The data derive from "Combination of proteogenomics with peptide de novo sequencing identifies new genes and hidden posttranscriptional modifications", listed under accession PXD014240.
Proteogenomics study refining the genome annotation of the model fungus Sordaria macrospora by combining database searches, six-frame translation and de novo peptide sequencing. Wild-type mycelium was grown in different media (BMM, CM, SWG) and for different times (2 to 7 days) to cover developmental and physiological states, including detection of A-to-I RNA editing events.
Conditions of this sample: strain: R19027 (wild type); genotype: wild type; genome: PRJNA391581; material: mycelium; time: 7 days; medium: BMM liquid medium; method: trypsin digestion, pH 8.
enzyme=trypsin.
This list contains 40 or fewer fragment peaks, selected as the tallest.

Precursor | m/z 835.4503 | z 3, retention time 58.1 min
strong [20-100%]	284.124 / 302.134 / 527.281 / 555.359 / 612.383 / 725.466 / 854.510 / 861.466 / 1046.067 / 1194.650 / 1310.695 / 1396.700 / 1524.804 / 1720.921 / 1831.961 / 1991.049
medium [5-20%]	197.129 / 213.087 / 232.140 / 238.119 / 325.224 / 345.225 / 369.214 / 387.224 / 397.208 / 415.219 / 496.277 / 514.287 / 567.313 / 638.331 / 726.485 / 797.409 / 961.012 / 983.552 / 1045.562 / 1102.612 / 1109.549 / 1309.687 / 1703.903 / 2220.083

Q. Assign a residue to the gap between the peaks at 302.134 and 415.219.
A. The spacing of 113.085 matches leucine or isoleucine (L/I), whose residue mass is 113.084.

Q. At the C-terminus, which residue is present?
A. Arginine, R.

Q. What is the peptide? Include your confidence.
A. ETAIVAAQPVKSDPNEEIGPIIGR - very high

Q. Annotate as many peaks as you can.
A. [(232.140, "y2"), (345.225, "y3"), (555.359, "y5"), (612.383, "y6"), (725.466, "y7"), (854.510, "y8"), (983.552, "y9"), (1194.650, "y11"), (1396.700, "y13"), (1524.804, "y14"), (1720.921, "y16"), (1991.049, "y19"), (1045.562, "y20 2+"), (302.134, "b3"), (415.219, "b4"), (514.287, "b5"), (1310.695, "b13"), (1703.903, "y16-NH3"), (1831.961, "y17-NH3"), (213.087, "b2-H2O"), (284.124, "b3-H2O"), (397.208, "b4-H2O"), (496.277, "b5-H2O"), (567.313, "b6-H2O"), (387.224, "a4"), (197.129, "internal-PV"), (325.224, "internal-PVK"), (527.281, "internal-PVKSD")]

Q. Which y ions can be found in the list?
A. y2, y3, y5, y6, y7, y8, y9, y11, y13, y14, y16, y19 and y20.

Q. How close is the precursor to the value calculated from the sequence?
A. With a calculated m/z of 835.4500, the error comes to +0.3 ppm.